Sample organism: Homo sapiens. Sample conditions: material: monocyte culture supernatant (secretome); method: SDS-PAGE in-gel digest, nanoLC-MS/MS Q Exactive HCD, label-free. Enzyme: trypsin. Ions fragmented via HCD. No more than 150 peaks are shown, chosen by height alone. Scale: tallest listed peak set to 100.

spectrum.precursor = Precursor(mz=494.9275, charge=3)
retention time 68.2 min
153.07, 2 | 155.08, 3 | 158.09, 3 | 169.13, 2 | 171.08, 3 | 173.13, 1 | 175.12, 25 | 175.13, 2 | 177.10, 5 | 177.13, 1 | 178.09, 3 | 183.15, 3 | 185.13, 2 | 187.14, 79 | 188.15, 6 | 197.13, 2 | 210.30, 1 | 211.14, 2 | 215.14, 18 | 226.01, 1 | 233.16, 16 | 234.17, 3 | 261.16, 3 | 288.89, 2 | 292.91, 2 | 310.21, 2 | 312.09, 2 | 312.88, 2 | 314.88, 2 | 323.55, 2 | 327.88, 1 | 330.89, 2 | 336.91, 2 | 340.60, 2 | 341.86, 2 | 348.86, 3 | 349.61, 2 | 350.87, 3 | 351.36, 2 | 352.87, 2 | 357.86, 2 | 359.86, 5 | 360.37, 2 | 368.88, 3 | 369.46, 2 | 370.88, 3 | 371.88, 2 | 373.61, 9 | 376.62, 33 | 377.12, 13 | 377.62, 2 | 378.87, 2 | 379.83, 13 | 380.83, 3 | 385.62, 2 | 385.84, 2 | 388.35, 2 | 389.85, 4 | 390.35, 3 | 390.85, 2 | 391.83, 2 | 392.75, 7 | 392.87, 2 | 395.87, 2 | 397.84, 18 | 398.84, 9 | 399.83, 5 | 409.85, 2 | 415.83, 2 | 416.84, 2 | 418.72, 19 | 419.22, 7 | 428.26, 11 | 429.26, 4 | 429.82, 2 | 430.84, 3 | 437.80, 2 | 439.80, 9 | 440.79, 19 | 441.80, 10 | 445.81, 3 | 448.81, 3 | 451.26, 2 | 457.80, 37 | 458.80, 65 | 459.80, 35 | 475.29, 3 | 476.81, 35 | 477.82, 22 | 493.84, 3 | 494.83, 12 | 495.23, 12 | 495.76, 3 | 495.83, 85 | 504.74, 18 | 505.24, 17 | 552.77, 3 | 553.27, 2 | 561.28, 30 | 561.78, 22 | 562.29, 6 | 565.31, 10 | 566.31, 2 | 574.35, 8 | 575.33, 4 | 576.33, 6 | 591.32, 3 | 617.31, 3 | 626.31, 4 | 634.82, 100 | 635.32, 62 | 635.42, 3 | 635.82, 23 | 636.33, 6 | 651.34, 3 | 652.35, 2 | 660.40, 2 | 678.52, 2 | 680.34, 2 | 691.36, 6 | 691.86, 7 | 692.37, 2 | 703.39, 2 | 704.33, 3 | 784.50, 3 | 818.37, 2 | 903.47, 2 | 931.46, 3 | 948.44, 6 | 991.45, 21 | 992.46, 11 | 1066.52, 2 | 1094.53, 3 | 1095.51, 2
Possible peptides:
#1 TLFIGDRDNLYR (99%)
Modified residues: none | Formula: C66H103N19O20 | Monoisotopic mass: 1481.7627 Da | Precursor mass error: -1.4 ppm | Bonds covered: 9 of 11 | Residues the ladder does not order: G5-D6, L10-Y11
Ion assignments: y1-NH3 at 158.09; y1 at 175.12; a2 at 187.14; a2 iso1 at 188.15; b2-H2O at 197.13; b2 at 215.14; int. LF-CO at 233.16; int. LF-CO iso1 at 234.17; int. LF at 261.16; y6++ at 418.72; y6++ iso1 at 419.22; y3 at 451.26; b4 at 475.29; y8++ at 504.74; y8++ iso1 at 505.24; y9-NH3++ at 552.77; y9-NH3++ iso1 at 553.27; y9++ at 561.28; y9++ iso1 at 561.78; y9++ iso2 at 562.29; y4 at 565.31; y4 iso1 at 566.31; y10-NH3++ at 626.31; y10++ at 634.82; y10++ iso1 at 635.32; y10++ iso2 at 635.82; y10++ iso3 at 636.33; y5 at 680.34; y11++ at 691.36; y11++ iso1 at 691.86; y11++ iso2 at 692.37; y8-NH3 at 991.45